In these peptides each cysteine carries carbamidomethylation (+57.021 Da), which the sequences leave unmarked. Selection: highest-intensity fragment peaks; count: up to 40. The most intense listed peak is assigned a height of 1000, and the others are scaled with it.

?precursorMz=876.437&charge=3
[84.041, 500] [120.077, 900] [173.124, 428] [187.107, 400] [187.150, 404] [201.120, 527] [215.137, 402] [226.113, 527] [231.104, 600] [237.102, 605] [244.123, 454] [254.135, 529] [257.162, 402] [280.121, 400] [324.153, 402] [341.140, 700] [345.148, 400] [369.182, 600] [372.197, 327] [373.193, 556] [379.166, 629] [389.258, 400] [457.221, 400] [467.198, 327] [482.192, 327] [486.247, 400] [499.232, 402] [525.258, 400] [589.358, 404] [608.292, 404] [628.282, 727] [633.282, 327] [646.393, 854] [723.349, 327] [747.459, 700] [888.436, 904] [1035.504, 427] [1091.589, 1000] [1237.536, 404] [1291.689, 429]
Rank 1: FPQDGTLEFSDVTVDQTTGSITLR [probable, 90%]
PTMs: none | Elemental formula: C114H179N29O42 | Monoisotopic mass: 2626.2762 Da | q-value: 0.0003 | Protein's organism: Escherichia coli | Measured neutral mass: 2626.289 Da | Stretches of unproven order: F1-Q3, D4-F9, S10-D11, T13-V14, D15-T18, S20-I21, T22-R24
Annotated peaks: 373.193 b3, 389.258 y3, 589.358 y5, 628.282 b6-H2O, 646.393 y6, 1035.504 b9, 1091.589 y10, 1237.536 b11, 1291.689 y12

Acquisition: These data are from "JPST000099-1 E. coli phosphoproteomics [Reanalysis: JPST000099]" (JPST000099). Sample origin: Escherichia coli. Conditions of this sample: extract: phosphopeptide enrichment. The protease here was trypsin. These spectra were measured on TripleTOF 5600.